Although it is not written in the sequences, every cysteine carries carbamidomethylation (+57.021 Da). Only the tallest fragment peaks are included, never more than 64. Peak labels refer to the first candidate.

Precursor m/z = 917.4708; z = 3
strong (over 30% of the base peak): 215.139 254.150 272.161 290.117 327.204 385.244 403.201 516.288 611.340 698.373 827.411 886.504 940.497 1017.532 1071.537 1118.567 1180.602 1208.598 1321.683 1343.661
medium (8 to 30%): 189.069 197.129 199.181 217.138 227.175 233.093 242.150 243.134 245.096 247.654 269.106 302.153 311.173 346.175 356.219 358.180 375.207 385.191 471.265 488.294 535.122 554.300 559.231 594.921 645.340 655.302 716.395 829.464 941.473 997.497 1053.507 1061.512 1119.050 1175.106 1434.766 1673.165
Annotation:
* 385.244 = y3
* 611.340 = y5
* 698.373 = y6
* 827.411 = y7
* 940.497 = y8
* 1071.537 = y9
* 1208.598 = y10
* 1321.683 = y11
* 1434.766 = y12
* 1061.512 = y18(2+)
* 215.139 = b2
* 272.161 = b3
* 403.201 = b4
* 516.288 = b5
* 197.129 = b2-18
* 254.150 = b3-18
* 385.191 = b4-18
* 375.207 = a4
* 488.294 = a5
* 189.069 = internal GM
* 199.181 = internal LL-28
* 227.175 = internal LL
* 243.134 = internal LE
* 269.106 = internal HM
* 290.117 = internal TGM
* 302.153 = internal GML
* 356.219 = internal LLE
Assignment: ITGMLLEIDNSELLHMLESPESLR[Label:13C(6)15N(4)]
Estimated probability: 99%
Other possibilities: none in contention
Modified residues: a heavy SILAC label on R24 | Theoretical neutral mass: 2749.3906 Da | Precursor error: -0.0 ppm | Bonds covered: 14 of 23 | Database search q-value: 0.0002 | Observed mass: 2749.391 Da

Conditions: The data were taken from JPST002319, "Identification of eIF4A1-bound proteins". The sample is from Homo sapiens. The sample: strain: HEK293; material: cells; extract: streptavidin pulldown; silac mix: light naive cells vs heavy SBP-tagged eIF4A1-expressing cells. Enzymatic digestion was performed using trypsin. The instrument in this experiment was Q Exactive.